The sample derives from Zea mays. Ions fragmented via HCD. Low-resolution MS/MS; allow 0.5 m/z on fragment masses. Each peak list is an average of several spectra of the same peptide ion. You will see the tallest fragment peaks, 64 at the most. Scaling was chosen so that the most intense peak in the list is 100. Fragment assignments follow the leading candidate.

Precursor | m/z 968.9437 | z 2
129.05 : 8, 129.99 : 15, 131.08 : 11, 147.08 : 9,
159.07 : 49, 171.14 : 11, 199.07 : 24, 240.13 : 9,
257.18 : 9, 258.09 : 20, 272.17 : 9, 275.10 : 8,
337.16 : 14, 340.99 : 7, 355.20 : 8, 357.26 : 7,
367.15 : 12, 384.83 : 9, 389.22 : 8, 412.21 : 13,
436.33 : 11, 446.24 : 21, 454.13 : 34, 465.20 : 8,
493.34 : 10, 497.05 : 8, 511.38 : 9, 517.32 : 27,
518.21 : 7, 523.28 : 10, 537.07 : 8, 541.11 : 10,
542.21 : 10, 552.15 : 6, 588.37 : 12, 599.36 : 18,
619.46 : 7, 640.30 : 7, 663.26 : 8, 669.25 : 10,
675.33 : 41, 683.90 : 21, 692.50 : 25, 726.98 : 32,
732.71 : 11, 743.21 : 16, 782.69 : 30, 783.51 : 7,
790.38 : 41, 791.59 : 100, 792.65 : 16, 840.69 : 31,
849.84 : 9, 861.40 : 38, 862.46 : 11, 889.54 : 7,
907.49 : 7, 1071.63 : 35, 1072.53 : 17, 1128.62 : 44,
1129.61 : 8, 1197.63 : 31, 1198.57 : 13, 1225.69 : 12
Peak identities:
y1-H2O: 129.05
y1: 147.08
b3-H2O: 240.13
y2-H2O: 257.18
b3: 258.09
y2: 275.10
b4-H2O: 337.16
b4: 355.20
y3: 389.22
y4: 446.24
y5: 517.32
y5+i: 518.21
y6: 588.37
y13-H3PO4(2+): 599.36
y7: 675.33
y14-H3PO4(2+): 692.50
y8: 790.38
y16-H3PO4(2+) or y15(2+): 791.59
y16(2+): 840.69
y9: 861.40
y9+i: 862.46
y11: 1071.63
y11+i: 1072.53
y12: 1128.62
y13-H3PO4: 1197.63
y13-H3PO4+i: 1198.57
Likeliest peptide: SAVPTWS(ph)GPLADSAAGNQK [very likely]; or SAVPT(ph)WSGPLADSAAGNQK [long shot]
Formula: C80H126N23O31P
Theoretical neutral mass: 1935.8728 Da
Intensity explained: 55%
Bond coverage: 13 of 18